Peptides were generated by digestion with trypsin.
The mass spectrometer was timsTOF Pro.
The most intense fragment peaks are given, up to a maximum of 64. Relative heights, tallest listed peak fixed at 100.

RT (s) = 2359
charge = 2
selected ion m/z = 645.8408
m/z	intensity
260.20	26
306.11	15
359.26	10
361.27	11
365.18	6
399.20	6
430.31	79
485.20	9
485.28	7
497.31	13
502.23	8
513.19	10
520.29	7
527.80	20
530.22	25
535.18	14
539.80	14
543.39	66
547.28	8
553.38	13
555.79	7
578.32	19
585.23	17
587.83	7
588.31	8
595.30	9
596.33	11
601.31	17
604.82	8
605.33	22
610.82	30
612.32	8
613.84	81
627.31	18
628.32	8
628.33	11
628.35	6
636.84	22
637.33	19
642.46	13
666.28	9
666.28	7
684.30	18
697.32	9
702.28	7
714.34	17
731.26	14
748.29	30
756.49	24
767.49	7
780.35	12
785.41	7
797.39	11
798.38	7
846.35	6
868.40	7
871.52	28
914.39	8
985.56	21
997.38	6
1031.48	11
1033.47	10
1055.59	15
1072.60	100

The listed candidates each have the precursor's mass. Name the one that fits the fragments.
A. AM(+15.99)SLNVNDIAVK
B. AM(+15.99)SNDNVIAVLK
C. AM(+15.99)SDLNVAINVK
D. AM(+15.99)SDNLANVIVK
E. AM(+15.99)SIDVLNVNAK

Which one? B, AM(+15.99)SNDNVIAVLK. The counts of b and y ions that match are 4 for A, 13 for B, 3 for C, 6 for D and 3 for E.

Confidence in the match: 99%
Marked peaks: 260.20 y2 | 306.11 b3 | 359.26 y3 | 430.31 y4 | 527.80 y10-H2O^2 | 535.18 b5 | 543.39 y5 | 585.23 b6-CH4SO | 601.31 y11-H2O^2 | 613.84 precursor-CH4SO^2 | 636.84 precursor-H2O^2 | 637.33 precursor-NH3^2 | 642.46 y6 | 684.30 b7-CH4SO | 731.26 b7-NH3 | 748.29 b7 | 756.49 y7 | 871.52 y8 | 985.56 y9 | 1031.48 b10 | 1055.59 y10-NH3 | 1072.60 y10